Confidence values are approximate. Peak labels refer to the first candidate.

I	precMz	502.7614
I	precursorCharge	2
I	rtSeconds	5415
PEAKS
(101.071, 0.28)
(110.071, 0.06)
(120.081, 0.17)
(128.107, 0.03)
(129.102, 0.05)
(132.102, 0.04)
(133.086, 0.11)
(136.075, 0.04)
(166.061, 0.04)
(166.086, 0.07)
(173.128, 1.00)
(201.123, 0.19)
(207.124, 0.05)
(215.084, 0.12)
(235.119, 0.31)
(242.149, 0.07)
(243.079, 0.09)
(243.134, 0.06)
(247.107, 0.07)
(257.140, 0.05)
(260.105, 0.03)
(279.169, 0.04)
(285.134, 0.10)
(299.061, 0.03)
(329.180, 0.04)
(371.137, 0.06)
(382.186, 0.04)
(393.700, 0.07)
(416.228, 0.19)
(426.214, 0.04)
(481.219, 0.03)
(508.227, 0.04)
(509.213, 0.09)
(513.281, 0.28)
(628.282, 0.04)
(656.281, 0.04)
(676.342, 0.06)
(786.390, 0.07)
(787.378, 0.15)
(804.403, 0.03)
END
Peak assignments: Imm-Q at 101.071; Imm-H at 110.071; Imm-F at 120.081; y1 at 132.102; Imm-Y at 136.075; a2 at 173.128; b2 at 201.123; PH-CO internal at 207.124; PH internal at 235.119; LQ internal at 242.149; y4^2 at 257.140; y2 at 279.169; HF internal at 285.134; b3 at 329.180; PHF internal at 382.186; y3 at 416.228; y4 at 513.281; y5 at 676.342; y6-NH3 at 787.378; y6 at 804.403
Proposed sequence: SLQYPHFL
P(correct): 99%
Modifications: none
Precursor error: -4.4 ppm
Matched intensity: 73%
Backbone bonds with an ion: 6 of 7
Precursor neutral mass: 1003.508 Da
Residues whose order the peaks leave open: S1-L2

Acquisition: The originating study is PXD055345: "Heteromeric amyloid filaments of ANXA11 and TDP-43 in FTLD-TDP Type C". Taxonomy: Homo sapiens. Cleaved with chymotrypsin. MS/MS on Q Exactive Plus, fragmentation by HCD.